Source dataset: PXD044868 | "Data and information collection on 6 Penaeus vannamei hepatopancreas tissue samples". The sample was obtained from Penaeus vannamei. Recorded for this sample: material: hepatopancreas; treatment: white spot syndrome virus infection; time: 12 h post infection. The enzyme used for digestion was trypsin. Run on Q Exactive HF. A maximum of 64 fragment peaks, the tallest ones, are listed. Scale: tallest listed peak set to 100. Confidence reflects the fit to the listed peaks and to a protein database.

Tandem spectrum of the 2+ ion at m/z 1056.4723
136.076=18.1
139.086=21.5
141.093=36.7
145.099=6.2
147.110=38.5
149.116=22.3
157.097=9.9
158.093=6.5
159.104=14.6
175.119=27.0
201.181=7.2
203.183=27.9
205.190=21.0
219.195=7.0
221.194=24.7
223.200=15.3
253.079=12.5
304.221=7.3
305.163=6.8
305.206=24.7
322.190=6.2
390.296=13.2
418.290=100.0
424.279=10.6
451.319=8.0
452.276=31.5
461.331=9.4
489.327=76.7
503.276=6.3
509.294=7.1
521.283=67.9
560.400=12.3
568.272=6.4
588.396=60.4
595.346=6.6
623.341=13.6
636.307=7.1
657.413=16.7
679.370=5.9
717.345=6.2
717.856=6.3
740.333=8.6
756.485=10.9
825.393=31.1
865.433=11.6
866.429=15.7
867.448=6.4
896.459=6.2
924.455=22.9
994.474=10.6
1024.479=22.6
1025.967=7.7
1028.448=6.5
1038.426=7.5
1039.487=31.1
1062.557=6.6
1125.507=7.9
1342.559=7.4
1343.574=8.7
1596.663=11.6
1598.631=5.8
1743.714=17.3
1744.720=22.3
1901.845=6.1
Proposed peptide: (itraq8)-FGNM(ox)GC(cam)MGGLMDQAFR (confidence 99%)
Modifications: an iTRAQ 8-plex tag on the N-terminus, oxidation on M4 and carbamidomethylation on C6
Error: -3.0 ppm
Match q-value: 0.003
Peaks accounted for:
175.119 → y1
322.190 → y2
521.283 → y4
636.307 → y5
994.474 → y9
1125.507 → y10
1342.559 → y12
452.276 → b1
509.294 → b2
623.341 → b3
158.093 → y1-NH3
305.163 → y2-NH3
1596.663 → y15-CH4SO
424.279 → a1
595.346 → a3
1343.574 → y12 M+1